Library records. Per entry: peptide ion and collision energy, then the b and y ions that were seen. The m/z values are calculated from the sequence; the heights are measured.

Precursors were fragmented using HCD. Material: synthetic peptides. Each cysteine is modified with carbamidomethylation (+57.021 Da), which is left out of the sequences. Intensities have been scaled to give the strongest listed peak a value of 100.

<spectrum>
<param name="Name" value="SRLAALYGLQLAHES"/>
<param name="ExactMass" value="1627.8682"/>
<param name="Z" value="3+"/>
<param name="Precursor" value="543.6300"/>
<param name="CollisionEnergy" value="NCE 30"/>
<moz>1073.610 1017.500 945.552 854.437 832.468 797.415 775.446 684.331 612.383 556.273 537.309 509.254 499.299 473.279 443.188 428.262 416.737 399.211 372.151 342.669 306.695 106.050</moz>
<ab>6 10 17 35 91 12 25 33 100 42 3 4 37 3 32 4 11 4 40 7 3 6</ab>
<ann>"b10" "y9" "b9" "y8" "b8" "y7" "b7" "y6" "b6" "y5" "b10^2" "y9^2" "b5" "b9^2" "y4" "b4" "b8^2" "y7^2" "y3" "y6^2" "b6^2" "y1"</ann>
</spectrum>

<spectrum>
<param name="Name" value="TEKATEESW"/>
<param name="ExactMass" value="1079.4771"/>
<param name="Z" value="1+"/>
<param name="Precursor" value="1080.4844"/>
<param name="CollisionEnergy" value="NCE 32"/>
<moz>876.395 850.394 789.362 660.320 531.277 430.230 359.193 292.129 231.098</moz>
<ab>31 38 50 42 30 100 21 20 21</ab>
<ann>"b8" "y7" "b7" "b6" "b5" "b4" "b3" "y2" "b2"</ann>
</spectrum>

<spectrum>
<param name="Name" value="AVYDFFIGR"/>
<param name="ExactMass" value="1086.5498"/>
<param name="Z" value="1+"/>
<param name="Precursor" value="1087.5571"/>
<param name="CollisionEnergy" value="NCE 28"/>
<moz>917.452 856.424 754.388 743.340 639.361 596.271 492.293 449.203 345.224 232.140 175.119 171.113</moz>
<ab>3 7 4 16 100 10 5 6 3 3 11 1</ab>
<ann>"y7" "b7" "y6" "b6" "y5" "b5" "y4" "b4" "y3" "y2" "y1" "b2"</ann>
</spectrum>

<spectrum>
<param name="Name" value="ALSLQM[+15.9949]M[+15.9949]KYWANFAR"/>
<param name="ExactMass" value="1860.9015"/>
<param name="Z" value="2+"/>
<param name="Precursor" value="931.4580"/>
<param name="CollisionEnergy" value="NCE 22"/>
<moz>1098.532 927.447 839.397 795.881 764.384 739.339 578.305 507.267 393.224 272.160 175.119</moz>
<ab>28 100 65 30 77 54 53 47 25 34 59</ab>
<ann>"b9" "y7" "y13^2" "y12^2" "y6" "y11^2" "y5" "y4" "y3" "b3" "y1"</ann>
</spectrum>

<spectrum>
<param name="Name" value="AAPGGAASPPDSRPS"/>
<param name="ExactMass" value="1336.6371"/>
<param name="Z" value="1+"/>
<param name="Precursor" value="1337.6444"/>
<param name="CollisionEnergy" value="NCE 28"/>
<moz>1195.570 1135.549 842.400 755.368 446.236 359.204 203.103</moz>
<ab>3 10 2 8 100 3 2</ab>
<ann>"y13" "b13" "y8" "y7" "y4" "y3" "y2"</ann>
</spectrum>

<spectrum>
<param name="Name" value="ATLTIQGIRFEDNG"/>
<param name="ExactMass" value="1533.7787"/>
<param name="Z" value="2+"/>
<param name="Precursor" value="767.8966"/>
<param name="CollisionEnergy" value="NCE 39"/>
<moz>1249.617 1148.569 1035.485 907.427 850.405 737.321 387.224 286.176 173.092</moz>
<ab>55 61 90 100 15 30 37 18 71</ab>
<ann>"y11" "y10" "y9" "y8" "y7" "y6" "b4" "b3" "b2"</ann>
</spectrum>

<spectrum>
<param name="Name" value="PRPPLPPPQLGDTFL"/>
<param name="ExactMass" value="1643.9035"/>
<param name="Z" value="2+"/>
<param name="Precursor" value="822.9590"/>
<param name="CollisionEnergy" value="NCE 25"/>
<moz>1391.757 1366.748 1265.700 1150.673 1093.652 1084.567 987.515 980.568 890.462 757.412 755.456 683.878 665.350 658.404 633.354 575.840 561.351 552.266 547.329 490.787 380.218 279.170 254.161</moz>
<ab>30 7 17 4 19 73 13 17 8 91 8 61 7 15 55 6 100 4 7 5 8 17 61</ab>
<ann>"y13" "b13" "b12" "b11" "b10" "y10" "y9" "b9" "y8" "b14^2" "b7" "b13^2" "y6" "b6" "b12^2" "b11^2" "b5" "y5" "b10^2" "b9^2" "y3" "y2" "b2"</ann>
</spectrum>

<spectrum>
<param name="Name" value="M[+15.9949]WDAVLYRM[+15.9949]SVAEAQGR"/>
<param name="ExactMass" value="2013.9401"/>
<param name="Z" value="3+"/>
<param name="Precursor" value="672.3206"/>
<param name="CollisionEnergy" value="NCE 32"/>
<moz>934.460 841.420 817.416 783.906 748.388 730.384 698.854 642.312 631.316 560.780 560.279 520.186 449.149 431.236 360.199 334.122 175.119</moz>
<ab>24 100 10 69 53 9 67 36 36 9 18 13 25 21 6 22 38</ab>
<ann>"y16^2" "y15^2" "y8" "y14^2" "y13^2" "y7" "y12^2" "y11^2" "y6" "y10^2" "y5" "b4" "b3" "y4" "y3" "b2" "y1"</ann>
</spectrum>

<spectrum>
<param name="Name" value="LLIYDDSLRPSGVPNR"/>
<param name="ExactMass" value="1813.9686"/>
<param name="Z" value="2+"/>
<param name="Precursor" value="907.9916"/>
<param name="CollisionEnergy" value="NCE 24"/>
<moz>1640.864 1429.769 1089.594 1082.607 851.450 733.377 726.389 656.834 599.320 542.305 541.807 386.215 175.119</moz>
<ab>11 14 20 6 7 7 21 6 98 11 100 13 12</ab>
<ann>"b15" "b13" "b9" "y10" "y15^2" "b6" "y7" "y12^2" "y11^2" "y5" "y10^2" "y3" "y1"</ann>
</spectrum>